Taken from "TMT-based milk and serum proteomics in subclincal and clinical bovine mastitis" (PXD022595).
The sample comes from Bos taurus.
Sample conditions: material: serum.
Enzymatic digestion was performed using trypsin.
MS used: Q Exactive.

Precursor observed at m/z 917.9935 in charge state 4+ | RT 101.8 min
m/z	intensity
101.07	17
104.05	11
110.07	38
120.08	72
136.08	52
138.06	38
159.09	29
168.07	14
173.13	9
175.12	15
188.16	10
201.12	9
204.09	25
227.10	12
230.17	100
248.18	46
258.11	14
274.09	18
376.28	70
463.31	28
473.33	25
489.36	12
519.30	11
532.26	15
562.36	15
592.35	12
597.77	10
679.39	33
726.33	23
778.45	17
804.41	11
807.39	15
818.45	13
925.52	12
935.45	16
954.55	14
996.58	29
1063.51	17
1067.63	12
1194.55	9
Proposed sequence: [TMT6plex]-STTC[Carbamidomethyl]QQQMQELLPAK[TMT6plex]DIEALFVSESK[TMT6plex] 90%
Modifications: a TMT 6/10/11-plex tag on the N-terminus, carbamidomethylation on C4, a TMT 6/10/11-plex tag on K15 and a TMT 6/10/11-plex tag on K26
Formula: C151[13C]12H269N36[15N]3O51S2
Precursor error: +1.1 ppm
Protein's organism: Bos taurus
Residues the ladder does not order: S1-T3, C4-Q5, Q9-L12, P13-L20, V22-S23
Peak annotations: 101.07: immonium Q, 104.05: immonium M, 120.08: immonium F, 230.17: whole tag, 376.28: y1, 463.31: y2, 519.30: b3, 592.35: y3, 778.45: y5, 807.39: b5, 925.52: y6, 935.45: b6, 996.58: y14++, 1063.51: b7, 1194.55: b8